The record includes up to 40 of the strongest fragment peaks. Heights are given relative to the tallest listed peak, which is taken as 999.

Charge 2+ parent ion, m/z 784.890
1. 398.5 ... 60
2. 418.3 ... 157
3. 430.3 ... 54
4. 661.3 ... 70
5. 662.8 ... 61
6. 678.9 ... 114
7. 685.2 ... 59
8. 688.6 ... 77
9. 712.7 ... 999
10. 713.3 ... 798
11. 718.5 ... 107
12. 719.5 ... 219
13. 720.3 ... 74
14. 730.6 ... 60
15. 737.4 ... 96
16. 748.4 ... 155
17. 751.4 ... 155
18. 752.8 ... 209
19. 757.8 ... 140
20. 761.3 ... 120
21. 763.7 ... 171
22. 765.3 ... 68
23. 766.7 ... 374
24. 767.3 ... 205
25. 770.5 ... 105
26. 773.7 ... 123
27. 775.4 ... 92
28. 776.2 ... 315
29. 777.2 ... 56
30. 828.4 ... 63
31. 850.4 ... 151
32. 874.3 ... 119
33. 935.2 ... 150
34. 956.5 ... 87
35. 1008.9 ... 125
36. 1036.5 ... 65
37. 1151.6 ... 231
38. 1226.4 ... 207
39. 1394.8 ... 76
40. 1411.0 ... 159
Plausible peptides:
1) (tmt)-LSASYVGEDNER: secure
Modifications: a TMT 6/10/11-plex tag on the N-terminus; Theoretical neutral mass: 1567.7681 Da; Matched intensity: 25%; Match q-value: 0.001; Order taken from the database: A3-Y5, G7-E8, N10-E11
Ions assigned: y3 = 418.3, b2 = 430.3, y6 = 719.5, y6+i = 720.3, b5 = 751.4, parent-H2O^2 = 776.2, b6 = 850.4, b8 = 1036.5, b9 = 1151.6, y11 = 1226.4, b11 = 1394.8

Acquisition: Enzymatic digestion was performed using trypsin. Instrument: Orbitrap Fusion Lumos; fragmentation: CID. Fragment m/z values are accurate only to about 0.5.